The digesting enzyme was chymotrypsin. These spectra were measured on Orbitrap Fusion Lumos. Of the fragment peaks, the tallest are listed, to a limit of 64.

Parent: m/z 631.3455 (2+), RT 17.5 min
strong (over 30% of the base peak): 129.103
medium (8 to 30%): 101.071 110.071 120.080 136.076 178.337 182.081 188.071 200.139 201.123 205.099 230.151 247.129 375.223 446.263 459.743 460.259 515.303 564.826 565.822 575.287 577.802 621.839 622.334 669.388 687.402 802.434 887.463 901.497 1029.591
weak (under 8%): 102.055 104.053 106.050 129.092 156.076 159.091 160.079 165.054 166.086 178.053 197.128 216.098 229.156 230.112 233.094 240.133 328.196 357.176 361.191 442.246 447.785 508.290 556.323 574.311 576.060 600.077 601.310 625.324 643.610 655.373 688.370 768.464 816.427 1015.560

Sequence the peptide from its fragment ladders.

Precursor: m/z 631.3455; charge: 2+; neutral mass: 1260.676 Da.

y series, read from the C-terminus, starting from water plus a proton (19.018):
y2 247.129: +228.111 = a gap (could be D + L/I, or E + V, or M + P, in either order)
y3 375.223: +128.094 = K
y4 446.263: +71.040 = A
y5 574.311: +128.048 = Q
y6 687.402: +113.091 = L/I
y7 802.434: +115.032 = D
y8 901.497: +99.063 = V
y9 1029.591: +128.094 = K
From the last y ion up to MH+: 232.09 = a gap (could be M + T, in either order)

b series from the N-terminal end, starting value H+ (1.007):
b2 233.094: +232.087 = a gap (could be M + T, in either order)
b3 361.191: +128.097 = K
b4 460.259: +99.068 = V
b5 575.287: +115.028 = D
b6 688.370: +113.083 = L/I
b7 816.427: +128.057 = Q
b8 887.463: +71.036 = A
b9 1015.560: +128.097 = K
Whole peptide (MH+, less water) minus the last b ion: 228.11 = a gap (could be D + L/I, or E + V, or M + P, in either order)

Sequence with mass gaps: (232.087 Da)KVDLQAK(228.111 Da). L stands for leucine or isoleucine, which have the same mass.

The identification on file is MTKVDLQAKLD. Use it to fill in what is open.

Gap 232.087 -> MT (232.088)
Gap 228.111 -> LD (228.111)
Calculated mass 1260.675 Da; observed 1260.676 Da.

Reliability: very high, 99%
Explained peaks:
y2+ +LD: 247.13
y3+ +K: 375.22
y4+ +A: 446.26
y5+ +Q: 574.31
y6+ +L: 687.40
y7+ +D: 802.43
y8+ +V: 901.50
y9+ +K: 1029.59
y9++: 515.30
y10++ +T: 565.82
b2+ +MT: 233.09
b3+ +K: 361.19
b4+ +V: 460.26
b5+ +D: 575.29
b6+ +L: 688.37
b7+ +Q: 816.43
b8+ +A: 887.46
b9+ +K: 1015.56
b9++: 508.29
b10++ +L: 564.83
y6-H2O+: 669.39
b4-H2O+: 442.25
a2+: 205.10
prec-H2O++: 622.33
AK internal: 200.14
TK internal: 230.15
QAK internal: 328.20
DLQ internal: 357.18
imm Q: 101.07
imm M: 104.05